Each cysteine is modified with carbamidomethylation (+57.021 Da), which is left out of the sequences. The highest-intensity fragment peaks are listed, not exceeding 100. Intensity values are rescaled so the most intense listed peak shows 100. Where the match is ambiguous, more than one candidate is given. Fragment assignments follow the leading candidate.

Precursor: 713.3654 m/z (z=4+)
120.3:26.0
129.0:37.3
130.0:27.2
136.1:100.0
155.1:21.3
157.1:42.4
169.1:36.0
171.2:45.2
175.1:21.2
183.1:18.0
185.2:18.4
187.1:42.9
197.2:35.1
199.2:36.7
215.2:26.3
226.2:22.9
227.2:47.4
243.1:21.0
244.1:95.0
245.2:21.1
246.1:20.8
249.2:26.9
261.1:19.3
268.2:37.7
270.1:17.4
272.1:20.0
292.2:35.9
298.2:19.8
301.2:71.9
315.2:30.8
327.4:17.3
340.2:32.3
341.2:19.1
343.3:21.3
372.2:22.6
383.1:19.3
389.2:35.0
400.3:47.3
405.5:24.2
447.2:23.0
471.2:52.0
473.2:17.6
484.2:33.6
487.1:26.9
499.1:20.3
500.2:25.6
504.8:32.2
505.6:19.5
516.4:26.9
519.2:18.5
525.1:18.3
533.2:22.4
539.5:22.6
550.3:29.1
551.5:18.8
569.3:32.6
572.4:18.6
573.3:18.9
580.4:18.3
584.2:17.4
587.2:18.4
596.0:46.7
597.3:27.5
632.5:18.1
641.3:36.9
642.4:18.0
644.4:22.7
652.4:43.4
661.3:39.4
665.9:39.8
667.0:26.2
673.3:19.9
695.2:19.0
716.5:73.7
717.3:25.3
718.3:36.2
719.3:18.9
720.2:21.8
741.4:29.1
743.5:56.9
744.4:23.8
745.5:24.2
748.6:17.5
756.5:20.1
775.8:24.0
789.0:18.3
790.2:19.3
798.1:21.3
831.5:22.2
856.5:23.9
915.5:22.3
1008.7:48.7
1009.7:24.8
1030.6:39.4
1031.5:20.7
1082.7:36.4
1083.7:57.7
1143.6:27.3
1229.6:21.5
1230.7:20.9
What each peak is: Y immonium (136.1); a2 (171.2); b2 (199.2); y2-H2O (226.2); y2 (244.1); a3 (268.2); y3 (301.2); y4 (400.3); y5 (471.2); y11^2+ (572.4); b5 (580.4); y6 (584.2); b11^2+ (596.0); y7 (641.3); y7 iso1 (642.4); b12^2+ (652.4); b13^2+ (716.5); b7 (748.6); b14^2+ (798.1); y9 (915.5); y10 or b10 (1030.6); y11 (1143.6)
Candidates:
1) TPPQRPAPQGCLQYILDCNGIAVGPK (99%)
PTMs: only the fixed ones
Formula: C124H200N36O37S2
Mass error: +0.3 ppm
From protein: Synapsin-2 (Syn2, A6IKY0)
Position in protein: 449-474
Species: Rattus norvegicus
Neutral mass: 2849.432 Da
Residues whose order the peaks leave open: T1-P2, P3-R5, P6-A7, P8-C11, L16-D17, C18-N19, P25-K26

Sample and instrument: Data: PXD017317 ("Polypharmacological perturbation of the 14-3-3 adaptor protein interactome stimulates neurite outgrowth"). Sample origin: Rattus norvegicus. Sample conditions: material: cortical neuron lysate; time: 7 days in vitro; extract: GST-14-3-3 epsilon pull-down. The digesting enzyme was trypsin. Run on Orbitrap Fusion. MS2 resolution: low (0.5 m/z tolerance).